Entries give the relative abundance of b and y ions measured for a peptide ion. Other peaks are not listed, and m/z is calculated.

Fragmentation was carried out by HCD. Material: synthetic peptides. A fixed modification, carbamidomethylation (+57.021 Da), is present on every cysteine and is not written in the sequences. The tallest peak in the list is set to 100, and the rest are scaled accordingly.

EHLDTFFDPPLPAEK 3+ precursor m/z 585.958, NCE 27
147.1128 : 1.6 = y1+; 222.6263 : 0.6 = y4++; 267.1088 : 4.3 = b2+; 276.1554 : 0.7 = y2+; 327.6947 : 4.1 = y6++;
347.1925 : 0.4 = y3+; 372.1716 : 0.6 = b6++; 376.2211 : 100.0 = y7++; 380.1928 : 4.9 = b3+; 433.7346 : 3.9 = y8++;
444.2453 : 13.4 = y4+; 445.7058 : 1.5 = b7++; 495.2198 : 3.7 = b4+; 503.2193 : 2.1 = b8++; 551.7457 : 1.6 = b9++;
557.3293 : 2.5 = y5+; 596.2675 : 9.5 = b5+; 600.2720 : 0.4 = b10++; 654.3821 : 34.6 = y6+; 743.3359 : 30.2 = b6+;
751.4349 : 49.8 = y7+; 866.4618 : 6.7 = y8+; 890.4043 : 6.6 = b7+; 1005.4312 : 19.3 = b8+; 1013.5302 : 1.4 = y9+

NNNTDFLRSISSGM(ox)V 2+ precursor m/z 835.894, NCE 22
229.0931 : 36.3 = b2+; 265.1216 : 36.7 = y2+; 322.1431 : 48.9 = y3+; 343.1360 : 11.9 = b3+; 409.1751 : 51.2 = y4+;
444.1837 : 20.6 = b4+; 496.2072 : 100.0 = y5+; 559.2107 : 14.0 = b5+; 609.2913 : 10.2 = y6+; 696.3232 : 21.3 = y7+;
703.8366 : 23.9 = b13++; 706.2791 : 6.3 = b6+; 721.8508 : 8.3 = y13++; 777.3543 : 84.9 = b14++; 778.8723 : 6.2 = y14++;
819.3632 : 17.1 = b7+; 852.4244 : 41.8 = y8+; 965.5084 : 27.0 = y9+; 975.4643 : 26.0 = b8+; 1062.4963 : 11.7 = b9+;
1112.5769 : 24.8 = y10+; 1175.5803 : 94.2 = b10+; 1227.6038 : 27.9 = y11+; 1262.6124 : 43.5 = b11+; 1328.6515 : 20.7 = y12+;
1349.6444 : 29.4 = b12+; 1406.6659 : 18.2 = b13+; 1442.6945 : 13.1 = y13+

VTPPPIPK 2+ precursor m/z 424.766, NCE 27
147.1128 : 2.7 = y1+; 201.1234 : 24.9 = b2+; 244.1656 : 7.0 = y2+; 276.1812 : 6.7 = y5++; 324.7076 : 100.0 = y6++;
375.2314 : 4.4 = y7++; 454.3024 : 5.6 = y4+; 551.3552 : 18.5 = y5+; 648.4079 : 62.0 = y6+; 749.4556 : 1.7 = y7+

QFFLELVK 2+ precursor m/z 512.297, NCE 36
147.1128 : 100.0 = y1+; 246.1812 : 86.6 = y2+; 276.1343 : 11.4 = b2+; 301.1996 : 2.0 = y5++; 359.2653 : 56.5 = y3+;
374.7338 : 2.6 = y6++; 423.2027 : 6.5 = b3+; 488.3079 : 60.7 = y4+; 601.3920 : 57.3 = y5+; 665.3293 : 3.2 = b5+;
748.4603 : 35.4 = y6+; 895.5287 : 3.0 = y7+

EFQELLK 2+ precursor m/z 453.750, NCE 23
147.1128 : 94.2 = y1+; 260.1969 : 88.3 = y2+; 277.1183 : 7.3 = b2+; 315.6947 : 23.2 = y5++; 373.2809 : 56.6 = y3+;
502.3235 : 100.0 = y4+; 630.3821 : 60.6 = y5+; 777.4505 : 7.5 = y6+

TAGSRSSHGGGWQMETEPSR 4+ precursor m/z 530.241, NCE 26
173.0921 : 4.2 = b2+; 175.1190 : 2.6 = y1+; 180.1055 : 5.0 = y3++; 237.1270 : 0.8 = b5++; 262.1510 : 1.3 = y2+;
295.1506 : 3.7 = y5++; 359.2037 : 44.7 = y3+; 359.6719 : 0.8 = y6++; 381.1760 : 2.0 = b12+++; 392.6884 : 1.0 = b8++;
423.8622 : 13.8 = b13+++; 425.1922 : 3.0 = y7++; 478.2206 : 3.0 = b11++; 488.2463 : 14.5 = y4+; 544.2391 : 4.6 = b16+++;
571.2603 : 22.3 = b12++; 589.2940 : 56.0 = y5+; 630.2833 : 1.6 = y17+++; 635.2896 : 100.0 = b13++; 649.2905 : 4.2 = y18+++;
700.8098 : 29.8 = b14++; 718.3366 : 24.6 = y6+; 765.3311 : 14.2 = b15++; 784.3696 : 1.7 = b8+; 815.8550 : 1.9 = b16++;
849.3771 : 9.4 = y7+